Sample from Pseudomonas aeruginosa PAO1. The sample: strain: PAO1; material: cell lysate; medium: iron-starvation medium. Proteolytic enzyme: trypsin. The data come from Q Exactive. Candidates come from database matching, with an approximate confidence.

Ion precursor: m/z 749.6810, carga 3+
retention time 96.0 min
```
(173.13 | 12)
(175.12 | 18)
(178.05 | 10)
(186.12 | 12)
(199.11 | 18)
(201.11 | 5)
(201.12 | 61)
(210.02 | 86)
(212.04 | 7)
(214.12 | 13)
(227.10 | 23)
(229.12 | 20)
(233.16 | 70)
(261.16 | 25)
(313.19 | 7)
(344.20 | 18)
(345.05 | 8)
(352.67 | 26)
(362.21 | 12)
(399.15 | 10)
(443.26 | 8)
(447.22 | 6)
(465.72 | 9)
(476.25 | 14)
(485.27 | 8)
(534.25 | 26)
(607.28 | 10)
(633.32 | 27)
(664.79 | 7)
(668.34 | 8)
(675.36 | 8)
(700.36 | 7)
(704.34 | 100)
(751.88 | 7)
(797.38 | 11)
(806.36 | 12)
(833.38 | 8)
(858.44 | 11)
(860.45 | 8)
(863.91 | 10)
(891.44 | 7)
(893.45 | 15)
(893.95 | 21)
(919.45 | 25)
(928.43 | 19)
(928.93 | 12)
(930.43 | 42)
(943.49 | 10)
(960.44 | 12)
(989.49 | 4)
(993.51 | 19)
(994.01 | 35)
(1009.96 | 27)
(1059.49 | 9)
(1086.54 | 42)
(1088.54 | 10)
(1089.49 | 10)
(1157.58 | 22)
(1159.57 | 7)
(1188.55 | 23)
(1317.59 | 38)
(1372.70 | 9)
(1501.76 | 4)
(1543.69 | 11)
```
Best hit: DLYEERLPGDEPEPMSVDR
Estimated probability: 99%
Formula: C95H147N25O36S | Calculated monoisotopic mass: 2246.0161 Da | Precursor mass error: +2.2 ppm | Cleavages seen: 12 of 18 | Species: Pseudomonas aeruginosa
Fragment matches: 175.12 is y1 | 199.11 is EP-CO internal | 201.12 is a2 | 227.10 is EP internal | 229.12 is b2 | 352.67 is y6^2 | 399.15 is PGDE internal | 465.72 is y8^2 | 476.25 is y4 | 607.28 is y5 | 664.79 is y12^2 | 704.34 is y6 | 806.36 is b6 | 833.38 is y7 | 863.91 is y15^2 | 919.45 is b7 | 928.43 is y16^2 | 930.43 is y8 | 1009.96 is y17^2 | 1188.55 is b10 | 1317.59 is b11 | 1543.69 is b13
Likely co-fragmented peptide: FITVANVESKAPENIVSGNEK (3+, m/z 749.39): 261.16 is b2 | 362.21 is b3 | 447.22 is y4 | 534.25 is y5 | 633.32 is y6 | 860.45 is y8 | 989.49 is y9 | 1086.54 is y10 | 1157.58 is y11 | 1372.70 is y13